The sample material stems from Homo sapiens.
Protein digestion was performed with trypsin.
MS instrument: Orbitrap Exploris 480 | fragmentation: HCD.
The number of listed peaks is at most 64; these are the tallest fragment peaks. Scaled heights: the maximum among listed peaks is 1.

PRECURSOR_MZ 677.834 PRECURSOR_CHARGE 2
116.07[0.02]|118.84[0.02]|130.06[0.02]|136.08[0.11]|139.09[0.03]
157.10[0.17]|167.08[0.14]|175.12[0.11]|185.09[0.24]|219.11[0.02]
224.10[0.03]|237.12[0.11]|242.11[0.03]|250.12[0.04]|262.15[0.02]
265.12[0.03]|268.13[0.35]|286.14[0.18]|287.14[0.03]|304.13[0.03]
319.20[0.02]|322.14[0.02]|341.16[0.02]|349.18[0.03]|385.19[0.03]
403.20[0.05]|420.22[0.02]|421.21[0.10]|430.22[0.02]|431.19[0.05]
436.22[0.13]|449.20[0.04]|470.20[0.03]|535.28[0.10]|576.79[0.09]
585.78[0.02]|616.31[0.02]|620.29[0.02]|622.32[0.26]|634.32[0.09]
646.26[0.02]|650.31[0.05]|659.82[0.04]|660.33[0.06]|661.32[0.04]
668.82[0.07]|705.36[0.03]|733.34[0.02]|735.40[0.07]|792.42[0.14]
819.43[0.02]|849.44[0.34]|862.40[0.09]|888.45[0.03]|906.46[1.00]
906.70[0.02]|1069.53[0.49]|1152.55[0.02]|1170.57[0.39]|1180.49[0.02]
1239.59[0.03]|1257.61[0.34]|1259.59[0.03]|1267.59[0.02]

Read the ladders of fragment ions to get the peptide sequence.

The neutral mass of the precursor (m/z 677.834, 2+) is 1353.653 Da.

Reading from the C-terminal end, the y series starts at water plus a proton (19.018):
y1 175.12: +156.10 = R
y2 262.15: +87.03 = S
y3 349.18: +87.03 = S
y4 436.22: +87.04 = S
y6 622.32: +186.10 = maybe S + V; order not shown
y7 735.40: +113.08 = L/I
y8 792.42: +57.02 = G
y9 849.44: +57.02 = G
y10 906.46: +57.02 = G
y11 1069.53: +163.07 = Y
y12 1170.57: +101.04 = T
y13 1257.61: +87.04 = S
Remaining mass between the last y ion and MH+: 97.05 = P

The b-ion series, read from the N-terminus, with a start of 1.007 (one proton):
b2 185.09: +184.08 = maybe P + S; order not shown
b3 286.14: +101.05 = T
b4 449.20: +163.06 = Y
b? 733.34: +284.14 = maybe F + H, or Q + R; order not shown

From these steps alone: PSTYGGGL[186.10]SSSR. I and L are not distinguished.

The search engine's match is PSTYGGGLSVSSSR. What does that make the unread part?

186.10: SV, 186.100 by calculation
The whole peptide comes to 1353.652 Da, against 1353.653 measured.

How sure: 0.99
Marked peaks: 136.08 is Imm-Y, 157.10 is a2+, 167.08 is b2-H2O+, 175.12 is y1+, 185.09 is b2+, 237.12 is internal-TY-CO, 262.15 is y2+, 265.12 is internal-TY, 268.13 is b3-H2O+, 286.14 is b3+, 304.13 is internal-TYG-H2O, 322.14 is internal-TYG, 349.18 is y3+, 421.21 is a4+, 431.19 is b4-H2O+, 436.22 is y4+, 449.20 is b4+, 576.79 is y12-H2O++, 585.78 is y12++, 622.32 is y6+, 668.82 is precursor-H2O++, 705.36 is a8+, 733.34 is b8+, 735.40 is y7+, 792.42 is y8+, 849.44 is y9+, 888.45 is y10-H2O+, 906.46 is y10+, 1069.53 is y11+, 1152.55 is y12-H2O+, 1170.57 is y12+, 1239.59 is y13-H2O+, 1257.61 is y13+